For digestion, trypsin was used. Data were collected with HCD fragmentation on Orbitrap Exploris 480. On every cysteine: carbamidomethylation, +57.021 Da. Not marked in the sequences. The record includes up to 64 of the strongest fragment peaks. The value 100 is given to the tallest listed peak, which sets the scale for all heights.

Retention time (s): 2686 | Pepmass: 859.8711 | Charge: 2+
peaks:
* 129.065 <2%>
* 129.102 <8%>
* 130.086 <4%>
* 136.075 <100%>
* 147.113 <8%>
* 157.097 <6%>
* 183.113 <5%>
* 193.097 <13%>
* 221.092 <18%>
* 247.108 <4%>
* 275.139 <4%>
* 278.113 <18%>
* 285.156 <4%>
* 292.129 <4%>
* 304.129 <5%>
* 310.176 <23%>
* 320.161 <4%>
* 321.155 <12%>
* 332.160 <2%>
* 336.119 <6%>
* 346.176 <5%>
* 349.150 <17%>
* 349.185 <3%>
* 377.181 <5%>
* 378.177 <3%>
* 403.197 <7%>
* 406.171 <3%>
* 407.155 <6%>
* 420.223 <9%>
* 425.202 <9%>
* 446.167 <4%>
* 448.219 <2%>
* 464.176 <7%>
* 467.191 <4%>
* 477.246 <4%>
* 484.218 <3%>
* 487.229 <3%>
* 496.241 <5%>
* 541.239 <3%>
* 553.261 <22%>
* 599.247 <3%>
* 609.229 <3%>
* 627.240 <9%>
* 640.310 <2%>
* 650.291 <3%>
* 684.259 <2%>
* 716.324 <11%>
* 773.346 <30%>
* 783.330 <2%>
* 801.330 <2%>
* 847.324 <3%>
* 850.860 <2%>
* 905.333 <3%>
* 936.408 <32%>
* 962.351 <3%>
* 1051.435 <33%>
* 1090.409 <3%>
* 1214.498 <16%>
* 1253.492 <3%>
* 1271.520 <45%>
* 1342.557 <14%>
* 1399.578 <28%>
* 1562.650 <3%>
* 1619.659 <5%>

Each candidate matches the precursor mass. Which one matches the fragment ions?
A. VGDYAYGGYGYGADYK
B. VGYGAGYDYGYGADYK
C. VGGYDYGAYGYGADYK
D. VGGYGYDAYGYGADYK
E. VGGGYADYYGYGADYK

Chosen: B (VGYGAGYDYGYGADYK). Count the b and y ions that match: 12 for A, 20 for B, 14 for C, 14 for D and 13 for E.

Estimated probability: 99%
Peak identities: 136.08 imm. Y | 1271.52 y11 | 1051.44 y9 | 936.41 y8 | 773.35 y7 | 1399.58 y13 | 310.18 y2 | 553.26 y5 | 278.11 internal GYG | 221.09 internal GY | 349.15 internal GYGA | 1214.50 y10 | 1342.56 y12 | 193.10 internal GY-CO | 716.32 y6 | 425.20 y3 | 420.22 a5 | 147.11 y1 | 129.10 a2 | 157.10 b2 | 336.12 internal GYD | 407.16 internal AGYD | 377.18 b4 | 1619.66 y15 | 496.24 y4 | 292.13 internal YGA | 320.16 b3 | 130.09 y1-NH3 | 487.23 b6-H2O | 349.19 a4 | 650.29 b7-H2O | 1562.65 y14 | 850.86 prec-H2O++ | 129.07 internal GA | 783.33 b8 | 448.22 b5 | 801.33 y15-H2O++